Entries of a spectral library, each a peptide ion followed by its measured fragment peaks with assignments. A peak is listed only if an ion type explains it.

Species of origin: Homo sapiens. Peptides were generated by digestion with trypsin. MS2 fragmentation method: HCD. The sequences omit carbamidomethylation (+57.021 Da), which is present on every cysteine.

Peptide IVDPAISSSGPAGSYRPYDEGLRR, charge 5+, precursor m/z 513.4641
847.42[18] y15++ | 818.91[25] y14++ | 770.39[37] y13++ | 734.87[46] y12++ | 726.36[25] y12-NH3++ | 652.32[12] y18+++ | 630.36[12] y5+ | 623.31[23] y17+++ | 609.36[14] b6+ | 594.30[40] y16+++ |
565.29[71] y15+++ | 546.28[100] y14+++ | 496.28[49] b5+ | 468.28[12] a5+ | 425.24[15] b4+ | 397.21[11] internal DPAI | 328.19[24] b3+ | 315.69[94] y5++ | 284.12[60] internal DPA | 282.18[19] internal PAI |
251.17[27] y4++ | 213.16[26] b2+ | 213.09[31] internal DP | 201.12[10] internal IS | 185.16[66] a2+ | 185.09[14] internal DP-CO | 175.12[77] y1+ | 175.07[16] internal SS | 173.13[11] internal IS-CO | 169.10[47] internal PA |
157.06[13] internal SS-H2O | 155.08[12] internal GP | 147.08[28] internal SS-CO | 141.10[30] internal PA-CO | 136.08[25] Y immonium | 129.07[16] internal AG | 127.09[14] internal GP-CO
Probability: 0.99

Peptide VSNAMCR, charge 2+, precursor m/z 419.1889
738.30[100] y6+ | 721.27[16] y6-NH3+ | 651.27[52] y5+ | 537.23[37] y4+ | 466.19[19] y3+ | 335.15[16] y2+ | 318.12[24] y2-NH3+ | 273.12[10] internal SNA | 202.08[13] internal SN | 187.11[18] b2+ |
175.12[46] y1+ | 159.11[34] a2+ | 158.09[15] y1-NH3+ | 133.04[8] C(cam) immonium
Probability: 0.99

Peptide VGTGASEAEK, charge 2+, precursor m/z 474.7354
849.40[100] y9+ | 831.39[39] y9-H2O+ | 792.36[33] y8+ | 691.32[84] y7+ | 634.32[33] y6+ | 563.27[70] y5+ | 416.19[63] y9-H2O++ | 347.19[30] y3+ | 258.14[27] b3+ | 157.10[36] b2+ |
147.11[50] y1+ | 130.09[38] y1-NH3+ | 129.10[59] a2+
Probability: 0.99

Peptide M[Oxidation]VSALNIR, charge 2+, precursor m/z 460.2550
673.40[76] y6+ | 586.37[18] y5+ | 515.33[16] y4+ | 428.26[8] parent-CH4SO++ | 402.25[13] y3+ | 288.20[13] y2+ | 247.11[14] b2+ | 219.12[100] a2+ | 183.11[9] b2-CH4SO+ | 175.12[32] y1+ |
158.09[11] y1-NH3+
Probability: 0.99